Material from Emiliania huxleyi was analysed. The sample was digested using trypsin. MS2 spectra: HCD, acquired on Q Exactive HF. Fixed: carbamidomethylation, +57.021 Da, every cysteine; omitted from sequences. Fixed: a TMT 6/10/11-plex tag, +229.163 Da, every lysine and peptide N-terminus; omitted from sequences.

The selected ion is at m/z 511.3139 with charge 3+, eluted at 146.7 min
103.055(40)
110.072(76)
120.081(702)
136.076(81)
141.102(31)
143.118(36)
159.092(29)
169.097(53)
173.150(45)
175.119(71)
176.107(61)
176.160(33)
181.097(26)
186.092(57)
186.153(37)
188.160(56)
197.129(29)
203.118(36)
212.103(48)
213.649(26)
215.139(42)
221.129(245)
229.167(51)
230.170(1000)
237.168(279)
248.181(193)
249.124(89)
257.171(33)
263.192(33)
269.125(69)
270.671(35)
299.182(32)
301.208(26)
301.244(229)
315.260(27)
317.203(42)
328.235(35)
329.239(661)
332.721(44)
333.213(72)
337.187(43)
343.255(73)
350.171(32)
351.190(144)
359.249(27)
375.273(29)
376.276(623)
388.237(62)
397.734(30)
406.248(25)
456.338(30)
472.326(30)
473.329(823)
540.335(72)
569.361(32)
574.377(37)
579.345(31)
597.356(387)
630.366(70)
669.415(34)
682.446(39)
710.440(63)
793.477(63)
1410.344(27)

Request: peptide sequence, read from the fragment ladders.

With m/z 511.3139 and charge 3+, the precursor has a neutral mass of 1530.920 Da.

y ions read from the C-terminal end; the starting point is water plus a proton (19.018):
y1 376.276: +357.258 = K(+229.16)
y2 473.329: +97.053 = P
y3 574.377: +101.048 = T
Step from the final y ion to the whole peptide (MH+): 957.55 = a gap, not read here

Reading the b ions from the N-terminus, with a proton (1.007) as the start:
b1 329.239: +328.232 = V with the terminal +229.16
b3 540.335: +211.096 = a gap that may be N + P (this step gives no order)
b4 597.356: +57.021 = G
b5 710.440: +113.084 = L/I

From b 710.440, y 574.377 and the neutral mass: 248.12 = a gap that may be F + T (this step gives no order)

Reading, N- to C-terminus: V[211.096 Da]GL[248.12 Da]TPK (unresolved stretches are given as masses). L is written for L/I.

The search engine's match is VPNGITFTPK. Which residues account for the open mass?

211.096 Da is PN, whose residues add up to 211.096.
248.12 Da is TF, whose residues add up to 248.116.
The peptide's calculated mass is 1530.918 Da.

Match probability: 99%
Ions assigned:
  230.17 whole tag
  473.33 y2
  120.08 imm. F
  329.24 b1
  376.28 y1
  597.36 b4
  237.17 y2++
  221.13 int TF-CO
  301.24 a1
  249.12 int TF
  540.34 b3
  269.13 int PNG
  710.44 b5
  793.48 b6-H2O
  212.10 int PN
  215.14 int IT
  682.45 a5
  574.38 y3
  350.17 int TFT
  569.36 a4
  579.35 b4-H2O
  197.13 int IT-H2O
  359.25 y1-NH3